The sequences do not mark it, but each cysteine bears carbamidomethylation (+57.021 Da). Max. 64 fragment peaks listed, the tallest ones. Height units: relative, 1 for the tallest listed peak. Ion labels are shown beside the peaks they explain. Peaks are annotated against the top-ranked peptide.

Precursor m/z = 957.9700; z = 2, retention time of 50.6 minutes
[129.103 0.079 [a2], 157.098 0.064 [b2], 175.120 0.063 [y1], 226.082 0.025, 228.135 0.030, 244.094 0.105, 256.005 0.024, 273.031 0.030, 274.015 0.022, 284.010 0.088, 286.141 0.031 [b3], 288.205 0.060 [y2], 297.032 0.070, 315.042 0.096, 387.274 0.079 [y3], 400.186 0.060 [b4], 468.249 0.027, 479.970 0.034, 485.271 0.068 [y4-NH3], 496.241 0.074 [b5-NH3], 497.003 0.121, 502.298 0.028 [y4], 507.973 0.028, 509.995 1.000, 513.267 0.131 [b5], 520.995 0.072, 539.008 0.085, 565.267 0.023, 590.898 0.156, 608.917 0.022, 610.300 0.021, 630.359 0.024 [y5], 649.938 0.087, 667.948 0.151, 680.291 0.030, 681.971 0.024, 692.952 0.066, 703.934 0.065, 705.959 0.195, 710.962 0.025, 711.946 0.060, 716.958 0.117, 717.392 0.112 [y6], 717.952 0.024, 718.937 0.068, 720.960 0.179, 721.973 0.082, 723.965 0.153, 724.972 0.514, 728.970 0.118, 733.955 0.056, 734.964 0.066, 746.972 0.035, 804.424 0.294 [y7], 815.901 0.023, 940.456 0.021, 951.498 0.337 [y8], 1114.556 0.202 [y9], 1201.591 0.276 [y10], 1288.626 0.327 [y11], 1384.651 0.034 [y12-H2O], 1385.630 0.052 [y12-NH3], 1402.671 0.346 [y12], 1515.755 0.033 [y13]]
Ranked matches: {"GVENLNSSYFSSQDVLR": "99%"}
PTMs: none; Molecular formula: C82H127N23O30; Share of listed intensity explained: 40%; Protein: Zinc finger and BTB domain-containing protein 18 (ZBTB18, Q99592); Location: 250-266; Measured neutral mass: 1913.925 Da; Order taken from the database: G1-V2

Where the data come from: In terms of species, the sample is from Homo sapiens. Dissociation method: HCD.